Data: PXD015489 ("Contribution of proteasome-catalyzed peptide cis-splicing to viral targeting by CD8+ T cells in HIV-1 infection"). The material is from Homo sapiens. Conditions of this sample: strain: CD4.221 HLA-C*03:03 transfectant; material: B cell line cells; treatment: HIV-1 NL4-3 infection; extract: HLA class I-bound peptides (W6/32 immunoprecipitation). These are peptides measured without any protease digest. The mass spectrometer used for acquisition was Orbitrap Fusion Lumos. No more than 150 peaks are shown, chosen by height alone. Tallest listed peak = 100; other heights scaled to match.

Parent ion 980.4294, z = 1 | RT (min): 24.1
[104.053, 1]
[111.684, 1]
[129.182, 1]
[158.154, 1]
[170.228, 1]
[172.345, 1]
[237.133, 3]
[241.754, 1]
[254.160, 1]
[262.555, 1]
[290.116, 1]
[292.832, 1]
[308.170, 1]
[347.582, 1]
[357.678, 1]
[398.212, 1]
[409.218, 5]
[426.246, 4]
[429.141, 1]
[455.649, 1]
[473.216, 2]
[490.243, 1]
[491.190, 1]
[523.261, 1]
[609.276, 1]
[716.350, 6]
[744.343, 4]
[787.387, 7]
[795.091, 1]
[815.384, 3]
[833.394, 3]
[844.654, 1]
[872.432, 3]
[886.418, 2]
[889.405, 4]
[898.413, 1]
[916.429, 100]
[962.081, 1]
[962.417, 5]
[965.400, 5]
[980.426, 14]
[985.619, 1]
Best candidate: SAMSNPRAM(+15.99)
Estimated confidence: strong
Modified residues: oxidation on M9 | Molecular formula: C37H65N13O14S2 | Backbone bonds with an ion: 4 of 8 | Neutral mass: 979.422 Da | Residues whose order the peaks leave open: S1-M3, S4-N5, P6-R7
Peak identities: 916.429 = precursor-CH4SO+, 980.426 = precursor+, 787.387 = a8+, 716.350 = a7+, 962.417 = precursor-H2O+, 744.343 = b7+, 426.246 = y4-CH4SO+, 815.384 = b8+, 473.216 = y4-NH3+, 490.243 = y4+, 491.190 = b5+, 290.116 = b3+, 104.053 = imm M